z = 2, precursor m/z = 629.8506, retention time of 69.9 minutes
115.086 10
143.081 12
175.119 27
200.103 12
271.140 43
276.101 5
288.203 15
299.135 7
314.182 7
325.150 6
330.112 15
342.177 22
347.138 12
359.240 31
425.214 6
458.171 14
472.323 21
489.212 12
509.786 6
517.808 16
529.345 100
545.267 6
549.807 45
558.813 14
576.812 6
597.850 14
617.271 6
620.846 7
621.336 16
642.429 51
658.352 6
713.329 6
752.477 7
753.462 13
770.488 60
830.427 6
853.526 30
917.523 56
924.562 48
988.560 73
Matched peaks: [(175.119, "y1 +R"), (288.203, "y2 +L"), (359.240, "y3 +A"), (472.323, "y4 +L"), (529.345, "y5 +G"), (642.429, "y6 +L"), (770.488, "y7 +Q"), (917.523, "y8 +M[Oxidation]"), (988.560, "y9 +A"), (558.813, "y10^2 +Q"), (143.081, "b2 +AA"), (271.140, "b3 +Q"), (342.177, "b4 +A"), (489.212, "b5 +M[Oxidation]"), (617.271, "b6 +Q"), (753.462, "y7-NH3"), (853.526, "y8-CH4SO"), (924.562, "y9-CH4SO"), (325.150, "b4-NH3"), (425.214, "b5-CH4SO"), (713.329, "b7-NH3"), (115.086, "a2"), (314.182, "a4"), (597.850, "precursor-CH4SO^2"), (620.846, "precursor-H2O^2"), (621.336, "precursor-NH3^2"), (200.103, "internal-AQ"), (276.101, "internal-M[Oxidation]Q"), (347.138, "internal-QAM[Oxidation]")]
Proposed sequence: AAQAM[Oxidation]QLGLALR 99%
Modifications: oxidation on M5 | Chemical formula: C53H95N17O16S | Calculated mass: 1257.6863 Da | Precursor mass error: +0.2 ppm | Intensity explained: 85% | Order not fixed by the main ion series: none

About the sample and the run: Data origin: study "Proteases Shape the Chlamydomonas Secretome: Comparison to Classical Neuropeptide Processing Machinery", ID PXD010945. This one is from Chlamydomonas reinhardtii. Sample conditions: material: soluble secretome of mating gametes; extract: SDS-PAGE gel slice, tryptic digest. Cleavage enzyme: trypsin. MS/MS acquired on Orbitrap Fusion.